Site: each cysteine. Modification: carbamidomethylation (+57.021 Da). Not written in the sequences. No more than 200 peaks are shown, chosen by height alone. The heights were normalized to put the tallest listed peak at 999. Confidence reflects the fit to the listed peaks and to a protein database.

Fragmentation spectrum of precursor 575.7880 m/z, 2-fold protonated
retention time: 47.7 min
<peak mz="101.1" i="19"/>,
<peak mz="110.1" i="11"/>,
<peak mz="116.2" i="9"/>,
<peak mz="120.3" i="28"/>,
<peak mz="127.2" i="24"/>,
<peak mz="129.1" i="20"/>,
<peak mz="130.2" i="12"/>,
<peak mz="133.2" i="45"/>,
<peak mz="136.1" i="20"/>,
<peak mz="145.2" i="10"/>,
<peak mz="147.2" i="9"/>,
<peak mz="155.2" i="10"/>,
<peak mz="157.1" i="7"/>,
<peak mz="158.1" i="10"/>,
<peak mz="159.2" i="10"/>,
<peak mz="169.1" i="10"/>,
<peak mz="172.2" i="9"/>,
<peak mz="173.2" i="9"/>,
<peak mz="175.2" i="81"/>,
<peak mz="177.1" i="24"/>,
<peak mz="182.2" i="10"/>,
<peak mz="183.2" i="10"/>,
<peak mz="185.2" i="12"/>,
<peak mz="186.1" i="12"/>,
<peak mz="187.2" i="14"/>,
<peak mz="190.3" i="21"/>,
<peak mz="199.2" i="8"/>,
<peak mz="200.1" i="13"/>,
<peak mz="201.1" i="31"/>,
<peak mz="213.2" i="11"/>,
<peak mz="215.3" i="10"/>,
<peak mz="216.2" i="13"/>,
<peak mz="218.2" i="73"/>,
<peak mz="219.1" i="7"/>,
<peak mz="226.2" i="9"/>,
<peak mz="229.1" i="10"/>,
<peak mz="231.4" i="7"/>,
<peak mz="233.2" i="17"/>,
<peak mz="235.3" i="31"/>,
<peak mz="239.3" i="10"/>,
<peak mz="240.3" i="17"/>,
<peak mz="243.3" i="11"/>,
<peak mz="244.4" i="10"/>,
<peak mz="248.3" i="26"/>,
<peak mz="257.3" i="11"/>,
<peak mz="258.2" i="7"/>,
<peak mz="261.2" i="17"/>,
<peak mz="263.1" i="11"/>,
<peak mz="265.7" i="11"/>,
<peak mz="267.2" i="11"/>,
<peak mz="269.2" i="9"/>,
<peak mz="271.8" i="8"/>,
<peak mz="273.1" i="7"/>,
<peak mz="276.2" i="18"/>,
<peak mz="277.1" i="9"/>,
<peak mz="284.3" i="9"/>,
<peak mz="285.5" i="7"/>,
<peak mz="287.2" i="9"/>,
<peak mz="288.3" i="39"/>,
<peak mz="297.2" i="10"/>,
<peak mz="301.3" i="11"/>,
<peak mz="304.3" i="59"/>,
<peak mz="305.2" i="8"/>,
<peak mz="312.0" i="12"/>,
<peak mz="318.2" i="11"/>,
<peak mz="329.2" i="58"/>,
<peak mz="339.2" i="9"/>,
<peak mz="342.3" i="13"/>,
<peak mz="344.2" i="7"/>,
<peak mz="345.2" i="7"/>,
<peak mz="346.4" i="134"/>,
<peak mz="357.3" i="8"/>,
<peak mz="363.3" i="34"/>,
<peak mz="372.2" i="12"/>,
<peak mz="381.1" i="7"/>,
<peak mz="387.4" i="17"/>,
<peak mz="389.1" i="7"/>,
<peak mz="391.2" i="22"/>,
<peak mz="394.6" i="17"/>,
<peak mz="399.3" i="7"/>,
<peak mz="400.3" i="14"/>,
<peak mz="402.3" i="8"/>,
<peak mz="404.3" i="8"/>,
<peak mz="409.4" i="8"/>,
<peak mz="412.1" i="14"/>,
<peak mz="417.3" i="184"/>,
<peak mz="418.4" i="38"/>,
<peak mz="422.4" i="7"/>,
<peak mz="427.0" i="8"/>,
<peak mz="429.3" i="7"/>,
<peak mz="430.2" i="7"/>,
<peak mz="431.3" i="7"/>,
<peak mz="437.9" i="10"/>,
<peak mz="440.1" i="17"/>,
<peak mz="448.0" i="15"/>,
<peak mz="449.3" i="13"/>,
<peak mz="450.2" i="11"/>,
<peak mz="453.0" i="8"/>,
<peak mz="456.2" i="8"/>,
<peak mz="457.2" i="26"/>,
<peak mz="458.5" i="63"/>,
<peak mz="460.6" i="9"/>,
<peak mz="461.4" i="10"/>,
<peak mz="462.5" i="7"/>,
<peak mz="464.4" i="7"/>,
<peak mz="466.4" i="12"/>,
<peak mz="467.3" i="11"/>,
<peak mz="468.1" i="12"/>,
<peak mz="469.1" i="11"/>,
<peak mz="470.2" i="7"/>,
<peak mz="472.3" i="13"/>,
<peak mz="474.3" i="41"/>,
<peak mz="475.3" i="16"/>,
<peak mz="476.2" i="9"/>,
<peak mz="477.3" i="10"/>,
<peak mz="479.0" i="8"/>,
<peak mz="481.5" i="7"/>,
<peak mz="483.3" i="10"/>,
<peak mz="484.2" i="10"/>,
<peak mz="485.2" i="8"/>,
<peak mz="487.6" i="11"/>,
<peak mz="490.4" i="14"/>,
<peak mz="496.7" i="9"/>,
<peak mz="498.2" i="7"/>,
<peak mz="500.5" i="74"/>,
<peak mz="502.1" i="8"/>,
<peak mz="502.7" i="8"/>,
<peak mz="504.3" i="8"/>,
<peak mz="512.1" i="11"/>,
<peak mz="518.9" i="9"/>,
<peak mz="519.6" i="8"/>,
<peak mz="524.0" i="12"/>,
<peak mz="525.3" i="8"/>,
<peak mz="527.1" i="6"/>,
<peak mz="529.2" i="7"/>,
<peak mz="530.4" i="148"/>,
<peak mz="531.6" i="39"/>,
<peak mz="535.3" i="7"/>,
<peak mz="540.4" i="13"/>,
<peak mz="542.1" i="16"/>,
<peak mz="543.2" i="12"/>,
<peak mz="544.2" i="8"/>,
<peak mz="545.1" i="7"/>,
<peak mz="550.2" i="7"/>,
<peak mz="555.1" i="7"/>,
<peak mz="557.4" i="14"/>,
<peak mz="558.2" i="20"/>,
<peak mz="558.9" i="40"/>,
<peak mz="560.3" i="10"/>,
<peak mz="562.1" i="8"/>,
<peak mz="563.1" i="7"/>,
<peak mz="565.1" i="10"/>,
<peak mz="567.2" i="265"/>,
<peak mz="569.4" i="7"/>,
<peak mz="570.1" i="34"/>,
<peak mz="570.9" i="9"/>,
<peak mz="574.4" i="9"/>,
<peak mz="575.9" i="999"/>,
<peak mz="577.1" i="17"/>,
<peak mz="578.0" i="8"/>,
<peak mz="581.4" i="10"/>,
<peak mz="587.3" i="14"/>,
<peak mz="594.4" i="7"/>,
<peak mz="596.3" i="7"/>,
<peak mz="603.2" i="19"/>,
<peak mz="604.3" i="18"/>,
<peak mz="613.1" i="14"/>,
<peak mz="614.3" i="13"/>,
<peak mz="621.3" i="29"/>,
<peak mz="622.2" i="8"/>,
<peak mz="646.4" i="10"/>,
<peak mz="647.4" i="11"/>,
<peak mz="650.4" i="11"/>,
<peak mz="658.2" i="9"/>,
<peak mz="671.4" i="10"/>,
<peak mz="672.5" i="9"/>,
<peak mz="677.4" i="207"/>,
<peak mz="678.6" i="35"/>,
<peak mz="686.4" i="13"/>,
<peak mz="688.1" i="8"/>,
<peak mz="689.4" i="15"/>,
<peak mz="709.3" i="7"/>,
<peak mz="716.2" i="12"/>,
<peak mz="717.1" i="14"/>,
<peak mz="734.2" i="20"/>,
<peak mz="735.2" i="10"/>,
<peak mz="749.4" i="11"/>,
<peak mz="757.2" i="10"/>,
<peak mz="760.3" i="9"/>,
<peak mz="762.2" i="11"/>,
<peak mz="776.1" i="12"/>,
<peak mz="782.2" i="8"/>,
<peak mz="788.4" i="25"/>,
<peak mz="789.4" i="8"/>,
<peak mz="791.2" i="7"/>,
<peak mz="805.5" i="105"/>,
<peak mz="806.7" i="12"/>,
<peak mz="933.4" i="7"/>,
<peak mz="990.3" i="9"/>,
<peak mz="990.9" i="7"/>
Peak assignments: y1 +R (175.2), y2 +E (304.3), y3 +L (417.3), y4 +I (530.4), y5 +F (677.4), y6 +Q (805.5), b2 +CG (218.2), b3 +Q (346.4), b4 +Q (474.3), b5 +F (621.3), y6-17 (788.4), y7-18^2 (458.5), b2-18 (200.1), b2-17 (201.1), b3-17 (329.2), b4-17 (457.2), a1 (133.2), a2 (190.3), a3 (318.2), precursor-18^2 (567.2), F immonium (120.3), y3 isotope (418.4), b4 isotope (475.3), y4 isotope (531.6), b5 isotope (622.2), y5 isotope (678.6), y6-17 isotope (789.4), y6 isotope (806.7)
Sequences that fit:
1. CGQQFILER [99%]
Elemental formula: C49H79N15O15S
Theoretical neutral mass: 1149.5601 Da
Error: +1.2 ppm
Explained intensity: 37%
Bond coverage: 7 of 8
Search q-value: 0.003
Precursor neutral mass: 1149.561 Da
Specificity: one end was not made by the enzyme
Order not fixed by the main ion series: C1-G2

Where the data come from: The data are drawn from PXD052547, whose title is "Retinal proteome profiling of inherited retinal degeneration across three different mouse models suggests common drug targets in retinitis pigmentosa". In terms of species, the sample is from Mus musculus. Sample conditions: material: retina; genotype: RhoP23H/WT heterozygous; health: retinitis pigmentosa model (autosomal dominant). The protease used was trypsin. Instrument: Orbitrap Fusion Lumos; fragmentation: HCD. Low-resolution MS/MS; allow 0.5 m/z on fragment masses.